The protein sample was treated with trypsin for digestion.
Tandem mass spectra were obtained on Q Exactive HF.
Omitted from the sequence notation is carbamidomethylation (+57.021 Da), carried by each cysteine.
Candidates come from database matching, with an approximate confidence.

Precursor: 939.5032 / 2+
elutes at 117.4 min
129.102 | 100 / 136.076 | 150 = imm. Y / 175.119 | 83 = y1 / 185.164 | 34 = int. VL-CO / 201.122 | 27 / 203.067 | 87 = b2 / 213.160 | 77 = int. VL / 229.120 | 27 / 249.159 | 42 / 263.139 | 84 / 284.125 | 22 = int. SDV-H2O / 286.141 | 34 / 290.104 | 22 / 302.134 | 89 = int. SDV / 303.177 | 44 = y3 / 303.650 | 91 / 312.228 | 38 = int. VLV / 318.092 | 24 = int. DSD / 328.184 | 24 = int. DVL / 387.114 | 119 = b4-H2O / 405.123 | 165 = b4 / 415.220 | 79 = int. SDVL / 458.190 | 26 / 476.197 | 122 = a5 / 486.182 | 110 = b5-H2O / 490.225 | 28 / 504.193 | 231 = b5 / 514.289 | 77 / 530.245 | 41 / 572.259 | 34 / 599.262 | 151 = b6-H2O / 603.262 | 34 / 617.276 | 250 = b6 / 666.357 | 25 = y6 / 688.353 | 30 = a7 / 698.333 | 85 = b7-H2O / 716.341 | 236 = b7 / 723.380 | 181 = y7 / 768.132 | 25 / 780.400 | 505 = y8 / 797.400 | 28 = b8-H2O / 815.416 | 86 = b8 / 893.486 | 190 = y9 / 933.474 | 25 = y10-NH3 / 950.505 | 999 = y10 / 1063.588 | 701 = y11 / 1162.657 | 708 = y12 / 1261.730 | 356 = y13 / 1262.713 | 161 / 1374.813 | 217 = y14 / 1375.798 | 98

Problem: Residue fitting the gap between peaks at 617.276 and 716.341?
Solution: The peaks are 99.065 apart, matching valine (V) with residue mass 99.068.

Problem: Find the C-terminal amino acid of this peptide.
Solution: The residue is arginine (R).

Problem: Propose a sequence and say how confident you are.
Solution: SDSDVLVVIGIGGSYLGAR
Probability: 99%
Alternatives: none close